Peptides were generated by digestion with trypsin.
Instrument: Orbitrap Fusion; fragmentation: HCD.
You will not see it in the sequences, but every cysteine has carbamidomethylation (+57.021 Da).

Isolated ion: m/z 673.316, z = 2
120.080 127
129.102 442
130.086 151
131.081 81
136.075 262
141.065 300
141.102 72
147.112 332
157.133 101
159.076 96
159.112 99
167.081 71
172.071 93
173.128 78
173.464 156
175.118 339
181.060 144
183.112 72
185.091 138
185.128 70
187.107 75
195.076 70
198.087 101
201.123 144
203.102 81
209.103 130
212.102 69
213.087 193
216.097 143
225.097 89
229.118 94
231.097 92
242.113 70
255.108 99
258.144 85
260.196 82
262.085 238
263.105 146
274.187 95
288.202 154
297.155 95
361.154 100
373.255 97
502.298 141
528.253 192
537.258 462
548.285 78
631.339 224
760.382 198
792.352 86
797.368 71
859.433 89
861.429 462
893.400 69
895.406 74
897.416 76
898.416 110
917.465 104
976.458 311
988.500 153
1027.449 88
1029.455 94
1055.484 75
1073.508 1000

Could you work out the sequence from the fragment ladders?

Precursor (2+) at m/z 673.316: neutral mass 1344.617 Da.

y-ion series, C-terminus onward, starting at 19.018 (water plus a proton):
y1 175.118: +156.100 = R
y2 274.187: +99.069 = V
y3 373.255: +99.068 = V
y4 502.298: +129.043 = E
y5 631.339: +129.041 = E
y6 760.382: +129.043 = E
y7 861.429: +101.047 = T
y8 976.458: +115.029 = D
y9 1073.508: +97.050 = P
MH+ minus the last y ion: 272.12 = unidentified residues

Partial sequence: <272.12>PDTEEEVVR.

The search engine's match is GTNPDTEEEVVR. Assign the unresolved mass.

GTN accounts for the 272.12 gap (calc. 272.112).
The whole peptide comes to 1344.616 Da, against 1344.617 measured.

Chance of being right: 0.99
Assignments: y1 at 175.118 | y2 at 274.187 | y3 at 373.255 | y4 at 502.298 | y5 at 631.339 | y6 at 760.382 | y7 at 861.429 | y8 at 976.458 | y9 at 1073.508 | y9++ at 537.258 | b2 at 159.076 | y9-H2O++ at 528.253 | b2-H2O at 141.065 | b3-H2O at 255.108 | a2 at 131.081 | PD-CO internal at 185.091 | TN-H2O internal at 198.087 | EV-CO internal at 201.123 | TE-CO internal at 203.102 | NP internal at 212.102 | PD internal at 213.087 | TN internal at 216.097 | EV internal at 229.118 | TE internal at 231.097